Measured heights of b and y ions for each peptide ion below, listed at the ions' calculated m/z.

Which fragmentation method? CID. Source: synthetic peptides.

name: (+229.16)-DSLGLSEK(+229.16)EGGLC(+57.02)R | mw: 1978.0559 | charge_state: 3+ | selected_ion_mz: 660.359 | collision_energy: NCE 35
# Ion m/z,Intensity,annotation
335.150,200,y2
345.197,2300,b1
346.163,300,y6++
432.229,1200,b2
448.234,200,y3
505.255,400,y4
524.792,3401,y7++
545.313,1500,b3
562.277,4600,y5
589.313,1000,y8++
602.335,2400,b4
632.829,2700,y9++
644.879,3601,b8++
689.372,700,y10++
691.319,900,y6
709.401,7100,b9++
715.419,1700,b5
717.882,2600,y11++
737.911,1801,b10++
766.422,5698,b11++
774.424,2000,y12++
802.451,1000,b6
817.940,10000,y13++
822.964,4500,b12++
902.979,6201,b13++
931.493,1500,b7
1048.577,200,y7
1177.620,100,y8
1264.652,300,y9
//

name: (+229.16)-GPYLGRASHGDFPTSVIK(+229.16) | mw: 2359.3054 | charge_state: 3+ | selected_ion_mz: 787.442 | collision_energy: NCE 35
# Ion m/z,Intensity,annotation
376.276,1448,y1
437.284,263,y6++
489.360,789,y2
510.818,263,y7++
516.295,263,b8++
547.308,263,b3
584.825,526,b9++
588.428,395,y3
596.842,132,y9++
613.336,2106,b10++
660.392,658,b4
665.372,921,y10++
670.849,10000,b11++
675.460,789,y4
708.888,526,y11++
717.413,921,b5
744.383,1842,b12++
776.508,921,y5
843.433,921,b14++
850.968,526,y14++
873.514,1710,b6
886.950,789,b15++
936.484,1316,b16++
944.552,395,b7
993.026,1974,b17++
1020.629,4736,y7
1031.583,263,b8
1037.568,921,y17++
1135.656,263,y8
1168.642,132,b9
1192.677,395,y9
1225.664,526,b10
1340.691,395,b11
1416.768,658,y11
1487.759,132,b12
//

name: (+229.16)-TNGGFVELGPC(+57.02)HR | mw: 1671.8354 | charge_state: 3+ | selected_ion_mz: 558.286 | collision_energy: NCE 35
# Ion m/z,Intensity,annotation
175.119,400,y1
285.134,1600,y4++
312.178,500,y2
313.645,2600,y5++
331.218,200,b1
370.187,2100,y6++
434.708,800,y7++
445.261,200,b2
472.209,700,y3
484.243,900,y8++
502.282,600,b3
569.261,5898,y4
586.287,100,y10++
626.283,10000,y5
706.372,7700,b5
739.367,3201,y6
749.869,900,b12++
805.441,2800,b6
868.409,2000,y7
934.483,4700,b7
967.478,200,y8
1047.567,700,b8
1104.589,500,b9
//